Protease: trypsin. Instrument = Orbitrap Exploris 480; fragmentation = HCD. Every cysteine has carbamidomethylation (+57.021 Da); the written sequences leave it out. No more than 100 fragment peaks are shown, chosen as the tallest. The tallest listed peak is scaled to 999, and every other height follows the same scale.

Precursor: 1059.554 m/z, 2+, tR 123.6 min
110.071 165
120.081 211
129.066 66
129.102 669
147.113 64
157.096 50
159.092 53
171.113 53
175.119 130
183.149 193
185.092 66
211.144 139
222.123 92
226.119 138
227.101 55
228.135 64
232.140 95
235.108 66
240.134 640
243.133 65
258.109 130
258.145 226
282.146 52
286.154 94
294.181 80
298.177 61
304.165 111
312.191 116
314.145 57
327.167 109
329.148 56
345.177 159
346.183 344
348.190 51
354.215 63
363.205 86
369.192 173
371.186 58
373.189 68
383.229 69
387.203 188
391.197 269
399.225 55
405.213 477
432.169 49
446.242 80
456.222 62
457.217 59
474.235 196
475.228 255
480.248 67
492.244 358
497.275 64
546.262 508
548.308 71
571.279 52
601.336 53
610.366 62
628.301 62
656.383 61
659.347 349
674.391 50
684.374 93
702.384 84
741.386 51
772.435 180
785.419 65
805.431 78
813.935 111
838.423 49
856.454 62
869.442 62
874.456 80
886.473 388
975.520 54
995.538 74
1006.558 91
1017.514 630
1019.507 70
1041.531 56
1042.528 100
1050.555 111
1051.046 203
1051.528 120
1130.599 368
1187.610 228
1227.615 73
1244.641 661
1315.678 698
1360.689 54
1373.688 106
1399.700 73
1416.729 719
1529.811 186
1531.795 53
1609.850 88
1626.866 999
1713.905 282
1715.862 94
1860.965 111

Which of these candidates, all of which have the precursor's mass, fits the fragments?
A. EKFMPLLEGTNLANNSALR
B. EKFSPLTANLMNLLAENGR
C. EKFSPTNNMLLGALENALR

Option B. b and y ions matched in the spectrum: 7 for A, 22 for B and 9 for C.

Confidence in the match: very high, 99%
Peak assignments: 120.081 is Imm-F, 157.096 is internal-SP-CO, 175.119 is y1, 183.149 is internal-PL-CO, 185.092 is internal-SP, 211.144 is internal-PL, 228.135 is internal-NL, 232.140 is y2, 235.108 is internal-FS, 240.134 is b2-H2O, 258.145 is b2, 294.181 is internal-PLT-H2O, 298.177 is internal-SPL, 312.191 is internal-PLT, 346.183 is y3, 363.205 is internal-KFS, 383.229 is internal-PLTA, 387.203 is b3-H2O, 399.225 is internal-SPLT, 405.213 is b3, 457.217 is y4-H2O, 474.235 is b4-H2O, 475.228 is y4, 492.244 is b4, 497.275 is internal-PLTAN, 546.262 is y5, 659.347 is y6, 674.391 is a6, 684.374 is b6-H2O, 702.384 is b6, 772.435 is y7, 785.419 is b7-H2O, 813.935 is y15++, 856.454 is b8-H2O, 869.442 is y8-NH3, 886.473 is y8, 1017.514 is y9, 1050.555 is prec-H2O++, 1051.046 is prec-NH3++, 1130.599 is y10, 1227.615 is y11-NH3, 1244.641 is y11, 1315.678 is y12, 1399.700 is y13-NH3, 1416.729 is y13, 1529.811 is y14, 1609.850 is y15-NH3, 1626.866 is y15, 1713.905 is y16, 1860.965 is y17